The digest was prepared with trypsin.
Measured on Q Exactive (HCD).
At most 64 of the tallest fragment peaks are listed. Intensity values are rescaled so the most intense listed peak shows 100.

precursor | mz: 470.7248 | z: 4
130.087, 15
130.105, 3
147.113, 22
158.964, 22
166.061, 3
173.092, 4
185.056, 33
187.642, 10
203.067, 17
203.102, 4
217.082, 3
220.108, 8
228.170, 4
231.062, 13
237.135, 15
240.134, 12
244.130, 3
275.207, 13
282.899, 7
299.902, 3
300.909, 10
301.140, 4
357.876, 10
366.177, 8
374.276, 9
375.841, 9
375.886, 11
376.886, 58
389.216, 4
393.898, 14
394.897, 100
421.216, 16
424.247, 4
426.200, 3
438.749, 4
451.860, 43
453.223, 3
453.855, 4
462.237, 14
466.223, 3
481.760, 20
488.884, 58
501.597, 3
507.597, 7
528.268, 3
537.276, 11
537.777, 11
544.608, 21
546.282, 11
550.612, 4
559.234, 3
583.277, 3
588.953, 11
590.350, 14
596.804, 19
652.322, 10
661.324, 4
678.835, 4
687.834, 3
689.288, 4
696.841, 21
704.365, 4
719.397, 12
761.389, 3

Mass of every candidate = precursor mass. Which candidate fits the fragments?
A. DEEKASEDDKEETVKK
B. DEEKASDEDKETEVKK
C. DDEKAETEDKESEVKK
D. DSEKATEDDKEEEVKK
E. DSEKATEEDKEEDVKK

(C)

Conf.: 99%
Assignments:
y1-NH3: 130.087
y1: 147.113
y3(2+): 187.642
a2: 203.067
b2: 231.062
y2: 275.207
y3: 374.276
y7(2+): 424.247
precursor-H2O(4+): 466.223
y8(2+): 481.760
y13(3+): 507.597
y9-H2O(2+): 537.276
y9-H2O(2+)+i: 537.777
y9(2+): 546.282
y14(3+): 550.612
b5: 559.234
y15(3+): 588.953
y5: 590.350
y10(2+): 596.804
y11-H2O(2+): 652.322
y11(2+): 661.324
y12-H2O(2+): 687.834
b12(2+): 689.288
y12(2+): 696.841
y6: 719.397